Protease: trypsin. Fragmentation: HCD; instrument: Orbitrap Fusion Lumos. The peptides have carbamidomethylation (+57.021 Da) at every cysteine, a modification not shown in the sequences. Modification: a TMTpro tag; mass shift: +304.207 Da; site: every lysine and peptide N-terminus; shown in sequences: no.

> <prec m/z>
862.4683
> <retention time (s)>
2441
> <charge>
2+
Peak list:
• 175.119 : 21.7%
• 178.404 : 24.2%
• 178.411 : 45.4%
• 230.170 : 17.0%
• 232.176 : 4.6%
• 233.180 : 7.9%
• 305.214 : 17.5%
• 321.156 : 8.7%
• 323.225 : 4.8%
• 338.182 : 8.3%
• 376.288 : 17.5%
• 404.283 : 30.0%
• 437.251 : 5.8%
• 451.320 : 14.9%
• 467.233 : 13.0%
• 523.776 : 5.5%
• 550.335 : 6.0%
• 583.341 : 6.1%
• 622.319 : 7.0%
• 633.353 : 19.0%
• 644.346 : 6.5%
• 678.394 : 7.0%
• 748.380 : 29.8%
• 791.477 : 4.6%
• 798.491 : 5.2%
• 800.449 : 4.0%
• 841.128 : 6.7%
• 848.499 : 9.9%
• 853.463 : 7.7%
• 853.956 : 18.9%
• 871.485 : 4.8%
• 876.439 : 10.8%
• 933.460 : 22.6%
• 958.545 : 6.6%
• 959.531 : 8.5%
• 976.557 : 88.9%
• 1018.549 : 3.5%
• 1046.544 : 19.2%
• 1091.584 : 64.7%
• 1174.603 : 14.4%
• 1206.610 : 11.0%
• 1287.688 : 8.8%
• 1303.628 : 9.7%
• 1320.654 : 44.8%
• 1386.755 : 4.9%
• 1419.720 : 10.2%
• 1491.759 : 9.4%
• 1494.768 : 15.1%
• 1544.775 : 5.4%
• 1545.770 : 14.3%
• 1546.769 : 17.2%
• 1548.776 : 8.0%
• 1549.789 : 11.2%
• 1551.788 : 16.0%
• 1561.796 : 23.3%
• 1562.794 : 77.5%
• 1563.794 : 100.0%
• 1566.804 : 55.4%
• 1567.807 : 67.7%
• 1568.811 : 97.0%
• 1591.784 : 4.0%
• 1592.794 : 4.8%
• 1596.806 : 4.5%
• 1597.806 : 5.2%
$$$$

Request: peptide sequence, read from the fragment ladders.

The precursor at m/z 862.4683 with charge 2+ has a neutral mass of 1722.922 Da.

y series read C-terminus first; origin at water plus a proton (19.018):
y1 175.119: +156.101 = R
y2 338.182: +163.063 = Y
y3 437.251: +99.069 = V
y4 550.335: +113.084 = L/I
y5 678.394: +128.059 = Q
y6 791.477: +113.083 = L/I
y7 848.499: +57.022 = G
y8 976.557: +128.058 = Q
y9 1091.584: +115.027 = D
y10 1206.610: +115.026 = D
y11 1320.654: +114.044 = N
Intact peptide (MH+) less the final y ion: 403.28 = V with the terminal +304.21

b-ion series, N-terminus onward, starting at 1.007 (a proton):
b1 404.283: +403.276 = V with the terminal +304.21
b3 633.353: +229.070 = a gap that could be D + N
b4 748.380: +115.027 = D
b5 876.439: +128.059 = Q
b6 933.460: +57.021 = G
b7 1046.544: +113.084 = L/I
b8 1174.603: +128.059 = Q
b9 1287.688: +113.085 = L/I
b10 1386.755: +99.067 = V
From the final b ion to the full peptide (MH+, water subtracted): 319.16 = a gap that could be R + Y

Result: VNDDQGLQLVYR, 1722.923 Da (calculated). Note that the steps do not separate L from I.

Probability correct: 0.99
Fragment matches: 175.119 y1, 338.182 y2, 437.251 y3, 550.335 y4, 678.394 y5, 791.477 y6, 848.499 y7, 976.557 y8, 1091.584 y9, 1206.610 y10, 1320.654 y11, 404.283 b1, 633.353 b3, 748.380 b4, 876.439 b5, 933.460 b6, 1046.544 b7, 1174.603 b8, 1287.688 b9, 1386.755 b10, 321.156 y2-NH3, 959.531 y8-NH3, 1303.628 y11-NH3, 376.288 a1, 1018.549 a7, 853.463 precursor-H2O^2, 853.956 precursor-NH3^2, 305.214 whole tag